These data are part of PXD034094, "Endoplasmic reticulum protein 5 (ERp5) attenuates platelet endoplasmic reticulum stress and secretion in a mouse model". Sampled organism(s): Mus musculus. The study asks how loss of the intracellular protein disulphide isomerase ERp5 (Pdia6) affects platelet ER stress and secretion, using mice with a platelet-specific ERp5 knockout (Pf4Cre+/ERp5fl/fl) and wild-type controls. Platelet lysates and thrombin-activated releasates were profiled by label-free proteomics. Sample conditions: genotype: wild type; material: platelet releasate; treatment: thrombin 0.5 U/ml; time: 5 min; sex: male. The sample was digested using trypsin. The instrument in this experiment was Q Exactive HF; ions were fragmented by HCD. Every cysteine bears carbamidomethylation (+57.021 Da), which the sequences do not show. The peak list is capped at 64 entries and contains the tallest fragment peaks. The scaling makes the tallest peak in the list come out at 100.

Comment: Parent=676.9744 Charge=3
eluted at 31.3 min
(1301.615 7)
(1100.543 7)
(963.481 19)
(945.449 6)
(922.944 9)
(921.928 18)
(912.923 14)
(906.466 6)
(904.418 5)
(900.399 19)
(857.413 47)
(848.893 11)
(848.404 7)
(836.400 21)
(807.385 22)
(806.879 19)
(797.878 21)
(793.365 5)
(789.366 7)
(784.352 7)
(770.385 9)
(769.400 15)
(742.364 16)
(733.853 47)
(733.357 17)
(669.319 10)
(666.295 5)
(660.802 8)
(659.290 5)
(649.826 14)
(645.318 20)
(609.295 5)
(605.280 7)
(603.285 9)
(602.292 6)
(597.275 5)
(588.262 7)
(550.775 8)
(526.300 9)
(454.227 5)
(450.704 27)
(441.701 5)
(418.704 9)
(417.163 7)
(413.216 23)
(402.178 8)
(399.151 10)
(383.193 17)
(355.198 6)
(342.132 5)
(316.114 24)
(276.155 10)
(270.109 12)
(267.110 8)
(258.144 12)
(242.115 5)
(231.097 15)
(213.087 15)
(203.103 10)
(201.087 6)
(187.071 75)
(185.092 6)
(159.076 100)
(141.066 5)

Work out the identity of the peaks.
y2 = 276.155 | y3 = 413.216 | y4 = 526.300 | y6 = 769.400 | y7 = 906.466 | y8 = 963.481 | y9 = 1100.543 | y9 2+ = 550.775 | y11 2+ = 649.826 | y13 2+ = 742.364 | y14 2+ = 806.879 | y15 2+ = 857.413 | y16 2+ = 921.928 | b2 = 187.071 | b3 = 316.114 | b4 = 417.163 | y2-H2O = 258.144 | y13-H2O 2+ = 733.357 | y13-NH3 2+ = 733.853 | y14-H2O 2+ = 797.878 | y15-H2O 2+ = 848.404 | y15-NH3 2+ = 848.893 | y16-H2O 2+ = 912.923 | b4-H2O = 399.151 | a2 = 159.076 | internal AE = 201.087 | internal ET-CO = 203.103 | internal ET-H2O = 213.087 | internal ET = 231.097 | internal HE = 267.110 | y14 2+ isotope = 807.385

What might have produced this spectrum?
DAETEQGPTHGHGWLHEK
Confidence: confident, 99%